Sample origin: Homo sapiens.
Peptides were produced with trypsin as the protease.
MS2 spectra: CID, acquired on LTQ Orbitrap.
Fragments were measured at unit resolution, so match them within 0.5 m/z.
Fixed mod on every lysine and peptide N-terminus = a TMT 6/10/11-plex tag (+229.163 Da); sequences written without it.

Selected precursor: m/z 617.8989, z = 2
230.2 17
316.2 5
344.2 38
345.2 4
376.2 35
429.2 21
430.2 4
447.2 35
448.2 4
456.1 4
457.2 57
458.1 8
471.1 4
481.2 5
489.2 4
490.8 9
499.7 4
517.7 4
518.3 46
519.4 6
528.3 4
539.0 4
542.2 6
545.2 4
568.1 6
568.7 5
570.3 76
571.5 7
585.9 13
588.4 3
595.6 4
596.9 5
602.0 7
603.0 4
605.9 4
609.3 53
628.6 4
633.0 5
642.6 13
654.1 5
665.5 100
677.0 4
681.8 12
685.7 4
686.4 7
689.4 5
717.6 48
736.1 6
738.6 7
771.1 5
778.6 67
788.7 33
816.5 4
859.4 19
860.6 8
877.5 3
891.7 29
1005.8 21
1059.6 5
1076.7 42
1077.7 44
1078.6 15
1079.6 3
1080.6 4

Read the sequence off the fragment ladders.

The precursor at m/z 617.8989 with charge 2+ has a neutral mass of 1233.783 Da.

y series read C-terminus first; origin at water plus a proton (19.018):
y1 376.2: +357.2 = K(+229.16)
y2 447.2: +71.0 = A
y3 518.3: +71.1 = A
y4 665.5: +147.2 = F
y5 778.6: +113.1 = L/I
y6 891.7: +113.1 = L/I
Taking the last y ion from MH+ leaves 343.1 = N with the terminal +229.16

b series read N-terminus first; origin at a proton (1.007):
b1 344.2: +343.2 = N with the terminal +229.16
b2 457.2: +113.0 = L/I
b3 570.3: +113.1 = L/I
b4 717.6: +147.3 = F
b5 788.7: +71.1 = A
b6 859.4: +70.7 = A
What remains between the final b ion and the whole peptide (MH+, less water)? 357.4 = K(+229.16)

With a calculated mass of 1233.785 Da, NLLFAAK is the matched peptide. Telling L from I takes more than these masses.

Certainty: very strong
Peaks accounted for: 316.2 (a(1)+), 344.2 (b(1)+), 376.2 (y(1)+), 429.2 (a(2)+ or y(2)-H2O+), 447.2 (y(2)+), 448.2 (y(2)+ isotope), 457.2 (b(2)+), 458.1 (b(2)+ isotope), 518.3 (y(3)+), 519.4 (y(3)+ isotope), 542.2 (a(3)+), 570.3 (b(3)+), 571.5 (b(3)+ isotope), 609.3 (parent-H2O++), 665.5 (y(4)+), 717.6 (b(4)+), 778.6 (y(5)+), 788.7 (b(5)+), 859.4 (b(6)+), 860.6 (b(6)+ isotope), 891.7 (y(6)+)